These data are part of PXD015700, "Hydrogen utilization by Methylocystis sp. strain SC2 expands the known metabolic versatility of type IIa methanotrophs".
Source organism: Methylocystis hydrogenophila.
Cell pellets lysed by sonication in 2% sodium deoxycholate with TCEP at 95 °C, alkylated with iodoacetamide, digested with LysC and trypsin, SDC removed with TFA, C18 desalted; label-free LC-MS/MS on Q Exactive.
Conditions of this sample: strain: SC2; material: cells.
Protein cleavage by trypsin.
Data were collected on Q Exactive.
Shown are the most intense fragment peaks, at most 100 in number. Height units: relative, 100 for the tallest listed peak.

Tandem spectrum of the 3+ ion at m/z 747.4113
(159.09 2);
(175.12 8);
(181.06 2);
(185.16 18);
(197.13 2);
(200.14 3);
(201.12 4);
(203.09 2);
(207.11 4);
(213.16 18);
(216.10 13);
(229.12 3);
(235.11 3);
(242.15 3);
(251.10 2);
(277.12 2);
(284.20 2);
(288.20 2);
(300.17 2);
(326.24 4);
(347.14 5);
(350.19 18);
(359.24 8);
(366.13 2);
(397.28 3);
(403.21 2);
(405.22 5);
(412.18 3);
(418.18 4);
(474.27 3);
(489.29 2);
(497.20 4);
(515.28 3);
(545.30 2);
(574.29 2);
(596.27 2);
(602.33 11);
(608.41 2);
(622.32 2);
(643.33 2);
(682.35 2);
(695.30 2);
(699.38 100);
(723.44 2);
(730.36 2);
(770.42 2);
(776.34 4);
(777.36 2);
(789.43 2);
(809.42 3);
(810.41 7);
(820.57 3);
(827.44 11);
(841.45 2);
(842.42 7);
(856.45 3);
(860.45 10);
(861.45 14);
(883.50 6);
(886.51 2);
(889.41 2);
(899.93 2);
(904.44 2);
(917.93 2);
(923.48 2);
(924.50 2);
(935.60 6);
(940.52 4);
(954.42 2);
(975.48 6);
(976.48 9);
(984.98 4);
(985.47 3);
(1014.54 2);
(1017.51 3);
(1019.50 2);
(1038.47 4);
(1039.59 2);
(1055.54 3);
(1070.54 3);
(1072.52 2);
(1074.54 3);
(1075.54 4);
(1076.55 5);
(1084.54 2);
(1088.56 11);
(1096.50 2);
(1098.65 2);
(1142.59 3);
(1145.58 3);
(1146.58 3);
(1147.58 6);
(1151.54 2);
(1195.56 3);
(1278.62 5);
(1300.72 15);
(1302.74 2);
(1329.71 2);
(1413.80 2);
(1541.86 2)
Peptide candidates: {"IVIAKPVVNYSDLEPGADAIR": "99%"}
Mods: none
Chemical formula: C101H166N26O31
Intensity explained: 45%
Backbone bonds with an ion: 11 of 20
Neutral mass: 2239.212 Da
Residues the ladder does not order: I1-V2, K5-V8, N9-E14
Marked peaks:
m/z 175.12: y1 +R
m/z 288.20: y2 +I
m/z 359.24: y3 +A
m/z 474.27: y4 +D
m/z 545.30: y5 +A
m/z 602.33: y6 +G
m/z 699.38: y7 +P
m/z 350.19: y7(2+)
m/z 1014.54: y19(2+)
m/z 213.16: b2 +IV
m/z 326.24: b3 +I
m/z 397.28: b4 +A
m/z 820.57: b8
m/z 1541.86: b14
m/z 682.35: y7-17
m/z 810.41: y8-18
m/z 185.16: a2
m/z 197.13: int. PV
m/z 200.14: int. AK
m/z 201.12: int. DL-28
m/z 229.12: int. DL
m/z 251.10: int. YS
m/z 284.20: int. VIA
m/z 412.18: int. PGADA